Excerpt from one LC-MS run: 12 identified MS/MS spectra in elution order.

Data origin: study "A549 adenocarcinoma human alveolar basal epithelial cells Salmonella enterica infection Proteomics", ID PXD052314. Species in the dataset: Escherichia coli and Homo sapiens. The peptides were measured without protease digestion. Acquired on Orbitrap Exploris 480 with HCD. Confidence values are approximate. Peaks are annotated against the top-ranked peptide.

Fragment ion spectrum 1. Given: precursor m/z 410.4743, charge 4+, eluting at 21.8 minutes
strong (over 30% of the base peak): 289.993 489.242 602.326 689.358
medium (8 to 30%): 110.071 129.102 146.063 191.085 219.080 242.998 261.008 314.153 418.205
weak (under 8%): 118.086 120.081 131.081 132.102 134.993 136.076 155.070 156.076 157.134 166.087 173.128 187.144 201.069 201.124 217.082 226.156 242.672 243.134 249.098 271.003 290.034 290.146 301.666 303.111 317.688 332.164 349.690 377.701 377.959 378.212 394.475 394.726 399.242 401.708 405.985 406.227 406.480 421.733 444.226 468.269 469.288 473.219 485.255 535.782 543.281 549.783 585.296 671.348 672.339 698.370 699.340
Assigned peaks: 156.076: y1 | 303.111: y2 | 473.219: y4 | 698.370: y6 | 349.690: y6++ | 399.242: b3 | 378.212: b6++ | 421.733: b7++ | 317.688: y6-CH4SO++ | 394.475: prec-CH4SO++++ | 110.071: immonium H | 394.726: prec-CH4SO++++ isotope
First choice: RKNIQDSVPKAVM[+15.9949]H (prob. 90%)
Matched intensity: 7%
Protein: Dynamin-1-like protein (DNM1L, O00429)

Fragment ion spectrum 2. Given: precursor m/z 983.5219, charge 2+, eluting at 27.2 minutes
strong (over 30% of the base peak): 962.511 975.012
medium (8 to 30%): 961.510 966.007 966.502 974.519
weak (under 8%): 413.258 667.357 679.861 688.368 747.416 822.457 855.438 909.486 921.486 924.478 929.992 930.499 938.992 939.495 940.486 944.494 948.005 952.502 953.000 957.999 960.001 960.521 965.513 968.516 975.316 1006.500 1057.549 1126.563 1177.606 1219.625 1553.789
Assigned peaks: 747.416: y7 | 960.521: y9 | 1553.789: y14 | 855.438: y15++ | 413.258: b3 | 1006.500: b8 | 1219.625: b10 | 688.368: b11++ | 938.992: b16++ | 1057.549: y10-NH3 | 679.861: b11-NH3++ | 929.992: b16-H2O++ | 974.519: prec-H2O++ | 975.012: prec-NH3++ | 930.499: b16-H2O++ isotope | 939.495: b16++ isotope
First choice: KQRYTQSNGRRPFGISA (prob. 90%)
Matched intensity: 57%
Protein: Proteasome subunit alpha type-7 (PSMA7, O14818)

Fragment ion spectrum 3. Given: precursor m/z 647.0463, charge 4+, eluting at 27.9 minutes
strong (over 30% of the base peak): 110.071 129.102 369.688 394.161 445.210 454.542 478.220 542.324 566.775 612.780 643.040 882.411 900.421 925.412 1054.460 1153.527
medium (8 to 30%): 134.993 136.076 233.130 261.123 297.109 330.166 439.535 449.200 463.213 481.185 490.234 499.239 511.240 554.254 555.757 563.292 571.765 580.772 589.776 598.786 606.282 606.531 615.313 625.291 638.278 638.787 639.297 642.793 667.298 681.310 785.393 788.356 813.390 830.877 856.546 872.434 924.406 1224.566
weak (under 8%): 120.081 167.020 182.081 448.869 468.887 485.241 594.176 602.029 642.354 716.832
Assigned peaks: 182.081: y1 | 625.291: y5 | 788.356: y6 | 925.412: y7 | 463.213: y7++ | 1054.460: y8 | 1153.527: y9 | 924.406: y17++ | 369.688: b5++ | 882.411: b7 | 555.757: b10++ | 1224.566: b11 | 612.780: b11++ | 681.310: b12++ | 454.542: b12+++ | 716.832: b13++ | 478.220: b13+++ | 511.240: b14+++ | 830.877: b15++ | 554.254: b15+++ | 642.793: prec-NH3++++ | 110.071: immonium H | 120.081: immonium F | 136.076: immonium Y | 643.040: prec-NH3++++ isotope
First choice: RRYFDGSGGNNHAVEHYRETGY (prob. 99%)
Matched intensity: 49%
Protein: Ubiquitin carboxyl-terminal hydrolase 5 (USP5, P45974)

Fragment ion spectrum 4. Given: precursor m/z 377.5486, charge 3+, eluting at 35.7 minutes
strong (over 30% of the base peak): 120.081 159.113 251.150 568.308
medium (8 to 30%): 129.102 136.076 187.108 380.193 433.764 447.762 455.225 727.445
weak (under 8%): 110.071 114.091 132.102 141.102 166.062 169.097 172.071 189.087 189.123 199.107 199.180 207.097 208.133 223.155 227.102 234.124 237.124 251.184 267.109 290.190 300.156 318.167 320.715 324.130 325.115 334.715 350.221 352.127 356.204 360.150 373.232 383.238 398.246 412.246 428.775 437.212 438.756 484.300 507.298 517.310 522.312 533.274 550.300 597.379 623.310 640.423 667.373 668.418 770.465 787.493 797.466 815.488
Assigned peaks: 237.124: y2 | 356.204: b4 | 484.300: b5 | 597.379: b6 | 668.418: b7 | 334.715: b7++ | 383.238: b8++ | 447.762: b9++ | 290.190: b6-H2O++ | 438.756: b9-H2O++ | 640.423: a7 | 120.081: immonium F
First choice: GRAAKLAPEFA (prob. 99%)
Matched intensity: 16%
Protein: Peroxiredoxin-6 (PRDX6, P30041)

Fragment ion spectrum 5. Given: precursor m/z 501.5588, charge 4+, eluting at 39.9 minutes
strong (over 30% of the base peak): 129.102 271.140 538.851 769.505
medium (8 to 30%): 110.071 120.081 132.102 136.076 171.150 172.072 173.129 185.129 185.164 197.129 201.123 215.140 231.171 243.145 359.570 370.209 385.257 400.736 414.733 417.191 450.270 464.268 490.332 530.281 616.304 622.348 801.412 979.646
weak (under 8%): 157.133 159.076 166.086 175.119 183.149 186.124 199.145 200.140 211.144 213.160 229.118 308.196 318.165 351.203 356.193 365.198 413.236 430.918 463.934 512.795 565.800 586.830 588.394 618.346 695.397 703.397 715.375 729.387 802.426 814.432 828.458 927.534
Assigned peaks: 175.119: y1 | 769.505: y7 | 385.257: y7++ | 979.646: y9 | 538.851: y10++ | 359.570: y10+++ | 616.304: b5 | 729.387: b6 | 365.198: b6++ | 828.458: b7 | 414.733: b7++ | 927.534: b8 | 464.268: b8++ | 512.795: b9++ | 200.140: y3-NH3++ | 356.193: b6-H2O++ | 308.196: internal-PPL
First choice: ERDSKIVVPPLPGKALKR (prob. 90%)
Matched intensity: 31%
Protein: Sorting nexin-12 (SNX12, Q9UMY4)

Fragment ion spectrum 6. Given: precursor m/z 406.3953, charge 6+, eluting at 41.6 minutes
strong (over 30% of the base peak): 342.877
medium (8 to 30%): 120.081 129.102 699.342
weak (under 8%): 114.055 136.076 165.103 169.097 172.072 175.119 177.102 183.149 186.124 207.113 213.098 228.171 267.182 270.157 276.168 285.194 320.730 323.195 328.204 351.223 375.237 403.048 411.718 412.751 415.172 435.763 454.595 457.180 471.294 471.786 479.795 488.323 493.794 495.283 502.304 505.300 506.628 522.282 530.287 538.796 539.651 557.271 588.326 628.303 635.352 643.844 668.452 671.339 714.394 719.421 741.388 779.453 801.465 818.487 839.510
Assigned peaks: 714.394: y6 | 495.283: y8++ | 538.796: y9++ | 588.326: y10++ | 172.072: b2 | 129.102: y1-H2O | 177.102: y3-H2O++ | 530.287: y9-NH3++ | 643.844: y11-NH3++ | 120.081: immonium F | 136.076: immonium Y
First choice: NGYRLGDKILQVSFKTNKSHK (prob. 90%)
Matched intensity: 20%
Protein: ELAV-like protein 1 (ELAVL1, Q15717)

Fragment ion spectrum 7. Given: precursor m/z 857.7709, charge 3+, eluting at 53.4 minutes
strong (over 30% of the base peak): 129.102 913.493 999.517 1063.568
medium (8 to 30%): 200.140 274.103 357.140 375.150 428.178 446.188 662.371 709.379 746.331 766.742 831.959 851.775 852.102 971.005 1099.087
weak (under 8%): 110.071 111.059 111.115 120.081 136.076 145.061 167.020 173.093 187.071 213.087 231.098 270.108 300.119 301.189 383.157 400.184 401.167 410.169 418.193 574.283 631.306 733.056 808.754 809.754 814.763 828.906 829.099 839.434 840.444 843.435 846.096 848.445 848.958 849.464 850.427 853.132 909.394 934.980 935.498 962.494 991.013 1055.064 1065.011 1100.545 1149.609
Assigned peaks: 301.189: y5++ | 662.371: y11++ | 831.959: y14++ | 913.493: y15++ | 971.005: y16++ | 999.517: y17++ | 1063.568: y18++ | 1099.087: y19++ | 1149.609: y20++ | 766.742: y20+++ | 809.754: y21+++ | 145.061: b2 | 274.103: b3 | 375.150: b4 | 446.188: b5 | 574.283: b6 | 631.306: b7 | 746.331: b8 | 909.394: b9 | 849.464: y7-NH3 | 962.494: y16-NH3++ | 991.013: y17-NH3++ | 357.140: b4-H2O | 428.178: b5-H2O | 418.193: a5 | 851.775: prec-H2O+++ | 852.102: prec-NH3+++ | 173.093: internal-TA | 187.071: internal-GE | 200.140: internal-AK | 213.087: internal-ET-H2O | 231.098: internal-ET | 110.071: immonium H | 136.076: immonium Y
First choice: SGETAKGDYPLEAVRMQHLIARE (prob. 90%)
Matched intensity: 76%
Protein: Pyruvate kinase PKM (PKM, P14618)

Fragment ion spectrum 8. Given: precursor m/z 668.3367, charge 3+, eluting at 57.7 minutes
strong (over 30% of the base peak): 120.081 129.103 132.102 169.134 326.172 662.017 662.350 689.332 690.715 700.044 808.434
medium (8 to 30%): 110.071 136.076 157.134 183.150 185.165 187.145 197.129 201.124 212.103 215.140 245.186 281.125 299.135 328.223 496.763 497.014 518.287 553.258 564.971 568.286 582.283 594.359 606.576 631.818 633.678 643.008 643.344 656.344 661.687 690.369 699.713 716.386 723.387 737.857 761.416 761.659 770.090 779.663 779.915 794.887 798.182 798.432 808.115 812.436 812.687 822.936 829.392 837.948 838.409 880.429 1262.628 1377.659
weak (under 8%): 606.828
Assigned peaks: 132.102: y1 | 328.223: y3 | 880.429: b8 | 582.283: b10++ | 1262.628: b11 | 631.818: b11++ | 1377.659: b12 | 689.332: b12++ | 737.857: b13++ | 794.887: b14++ | 829.392: b15-H2O++ | 157.134: a2 | 281.125: internal-PNS-H2O | 299.135: internal-PNS | 110.071: immonium H
First choice: ALGSHREEPWVDPNSPVL (prob. 90%)
Matched intensity: 25%

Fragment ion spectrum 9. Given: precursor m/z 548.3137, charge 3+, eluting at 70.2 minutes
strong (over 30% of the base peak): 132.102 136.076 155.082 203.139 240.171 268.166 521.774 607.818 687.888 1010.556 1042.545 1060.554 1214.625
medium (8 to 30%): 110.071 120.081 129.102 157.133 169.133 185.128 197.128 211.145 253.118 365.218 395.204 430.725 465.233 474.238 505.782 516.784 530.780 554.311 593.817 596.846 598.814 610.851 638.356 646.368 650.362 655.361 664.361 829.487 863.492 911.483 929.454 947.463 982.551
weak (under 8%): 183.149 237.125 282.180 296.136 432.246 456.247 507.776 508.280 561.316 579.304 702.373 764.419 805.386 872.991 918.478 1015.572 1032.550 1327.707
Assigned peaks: 132.102: y1 | 203.139: y2 | 296.136: b3 | 395.204: b4 | 702.373: b7 | 430.725: b9++ | 947.463: b10 | 474.238: b10++ | 1060.554: b11 | 530.780: b11++ | 579.304: b12++ | 1214.625: b13 | 607.818: b13++ | 1327.707: b14 | 664.361: b14++ | 185.128: y2-H2O | 929.454: b10-H2O | 465.233: b10-H2O++ | 1042.545: b11-H2O | 521.774: b11-H2O++ | 598.814: b13-H2O++ | 655.361: b14-H2O++ | 155.082: internal-PG | 183.149: internal-IP-CO | 211.145: internal-IP | 268.166: internal-IPG | 110.071: immonium H
First choice: ASHVGLHSASIPGILAL (prob. 99%)
Matched intensity: 53%
Protein: Pre-mRNA-processing factor 19 (PRPF19, Q9UMS4)

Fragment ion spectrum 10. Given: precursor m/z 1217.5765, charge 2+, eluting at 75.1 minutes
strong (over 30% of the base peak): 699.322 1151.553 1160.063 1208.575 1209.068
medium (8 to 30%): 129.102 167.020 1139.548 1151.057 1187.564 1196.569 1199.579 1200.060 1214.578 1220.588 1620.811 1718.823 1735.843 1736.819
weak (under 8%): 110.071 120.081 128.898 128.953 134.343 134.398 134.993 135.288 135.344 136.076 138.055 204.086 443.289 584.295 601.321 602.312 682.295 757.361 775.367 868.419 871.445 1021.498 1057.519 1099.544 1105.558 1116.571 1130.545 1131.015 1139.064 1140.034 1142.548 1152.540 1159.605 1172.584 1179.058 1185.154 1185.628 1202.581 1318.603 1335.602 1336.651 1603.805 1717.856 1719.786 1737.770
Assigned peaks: 871.445: y7 | 1220.588: y9 | 1335.602: y10 | 1735.843: y13 | 868.419: y13++ | 584.295: b5 | 699.322: b6 | 1099.544: b9 | 1214.578: b10 | 1151.057: b18++ | 757.361: y6-NH3 | 1202.581: y9-H2O | 1318.603: y10-NH3 | 1718.823: y13-NH3 | 1131.015: y18-NH3++ | 682.295: b6-NH3 | 1196.569: b10-H2O | 1142.548: b18-NH3++ | 1208.575: prec-H2O++ | 1209.068: prec-NH3++ | 110.071: immonium H | 120.081: immonium F | 136.076: immonium Y | 1151.553: b18++ isotope
First choice: RGPSWDPFRDWYPHSRLFD (prob. 90%)
Matched intensity: 58%
Protein: Heat shock protein beta-1 (HSPB1, P04792)

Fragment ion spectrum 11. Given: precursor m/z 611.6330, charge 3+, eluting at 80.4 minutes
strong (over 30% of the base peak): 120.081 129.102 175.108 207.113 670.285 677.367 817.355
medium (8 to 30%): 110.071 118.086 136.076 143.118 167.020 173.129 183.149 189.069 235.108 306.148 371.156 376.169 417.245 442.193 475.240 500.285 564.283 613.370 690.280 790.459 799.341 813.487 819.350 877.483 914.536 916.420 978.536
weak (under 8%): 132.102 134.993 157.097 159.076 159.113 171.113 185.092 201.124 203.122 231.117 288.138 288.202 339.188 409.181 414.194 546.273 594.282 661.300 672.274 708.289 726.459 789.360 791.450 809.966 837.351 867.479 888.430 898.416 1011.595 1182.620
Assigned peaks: 132.102: y1 | 288.202: y2 | 417.245: y3 | 564.283: y4 | 677.367: y5 | 339.188: y5++ | 790.459: y6 | 877.483: y7 | 978.536: y8 | 1182.620: y10 | 235.108: b2 | 708.289: b9 | 500.285: y4-CH4SO | 546.273: y4-H2O | 613.370: y5-CH4SO | 813.487: y7-CH4SO | 914.536: y8-CH4SO | 690.280: b9-H2O | 837.351: b10-H2O | 207.113: a2 | 120.081: immonium F
First choice: SFGGGTGSGFTSLLM[+15.9949]ERL (prob. 99%)
Matched intensity: 46%
Probable second peptide in the scan: PSADAPMFVMGV (2+, m/z 611.29): 118.086: y1 | 175.108: y2 | 185.092: b2 | 306.148: y3 | 371.156: b4 | 442.193: b5 | 670.285: b7 | 817.355: b8 | 916.420: b9

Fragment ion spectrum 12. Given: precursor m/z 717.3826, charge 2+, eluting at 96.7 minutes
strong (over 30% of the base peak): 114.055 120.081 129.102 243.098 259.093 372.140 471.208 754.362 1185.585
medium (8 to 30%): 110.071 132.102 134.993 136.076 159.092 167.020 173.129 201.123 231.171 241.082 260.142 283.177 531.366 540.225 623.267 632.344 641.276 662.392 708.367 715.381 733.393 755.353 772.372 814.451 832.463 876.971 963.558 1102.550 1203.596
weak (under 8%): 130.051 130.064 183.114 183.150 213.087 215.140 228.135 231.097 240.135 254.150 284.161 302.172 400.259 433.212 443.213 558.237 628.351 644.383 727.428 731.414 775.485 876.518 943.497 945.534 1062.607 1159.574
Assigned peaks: 132.102: y1 | 231.171: y2 | 662.392: y6 | 775.485: y7 | 876.518: y8 | 963.558: y9 | 114.055: b1 | 243.098: b2 | 372.140: b3 | 471.208: b4 | 558.237: b5 | 772.372: b7 | 1102.550: b10 | 1203.596: b11 | 644.383: y6-H2O | 945.534: y9-H2O | 540.225: b5-H2O | 641.276: b6-H2O | 754.362: b7-H2O | 1185.585: b11-H2O | 443.213: a4 | 173.129: internal-TV-CO | 183.114: internal-TV-H2O | 201.123: internal-TV | 215.140: internal-TL | 231.097: internal-EE-CO | 241.082: internal-EE-H2O | 259.093: internal-EE | 260.142: internal-MK | 284.161: internal-STL-H2O | 302.172: internal-STL | 400.259: internal-KATV | 433.212: internal-STLM
First choice: [+42.0106]-AEEVSTLMKATVL (prob. 99%)
Matched intensity: 59%
Protein: 7-methylguanosine phosphate-specific 5'-nucleotidase (NT5C3B, Q969T7)